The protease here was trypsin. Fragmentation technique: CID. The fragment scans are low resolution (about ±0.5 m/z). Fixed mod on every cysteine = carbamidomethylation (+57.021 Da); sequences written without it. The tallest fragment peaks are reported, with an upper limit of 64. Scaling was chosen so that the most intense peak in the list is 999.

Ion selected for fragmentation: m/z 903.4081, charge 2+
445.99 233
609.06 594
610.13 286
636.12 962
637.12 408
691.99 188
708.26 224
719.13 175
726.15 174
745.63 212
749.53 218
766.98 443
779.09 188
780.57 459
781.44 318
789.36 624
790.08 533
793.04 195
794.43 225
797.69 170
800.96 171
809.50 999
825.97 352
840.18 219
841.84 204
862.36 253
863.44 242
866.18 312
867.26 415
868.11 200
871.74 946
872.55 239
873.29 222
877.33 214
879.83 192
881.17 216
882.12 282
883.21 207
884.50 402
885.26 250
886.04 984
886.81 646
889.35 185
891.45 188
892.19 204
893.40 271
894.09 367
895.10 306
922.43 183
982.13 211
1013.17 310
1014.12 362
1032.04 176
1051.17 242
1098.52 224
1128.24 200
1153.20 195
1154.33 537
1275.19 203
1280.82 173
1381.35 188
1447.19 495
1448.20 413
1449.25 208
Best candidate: GMGLGDM[Oxidation]DFSAVYEAVK [secure, 98%]
Molecular formula: C78H120N18O27S2
Calculated mass: 1804.8012 Da
Mass error: +0.3 ppm
Intensity explained: 26%
Ions assigned:
- y4, 445.99
- y5, 609.06
- y5 isotope, 610.13
- y6, 708.26
- y7, 779.09
- y14++, 780.57
- b8, 793.04
- y15++, 809.50
- y8, 866.18
- parent-H2O++, 894.09
- y9, 1013.17
- y10, 1128.24
- y11, 1275.19
- y13, 1447.19
- y13 isotope, 1448.20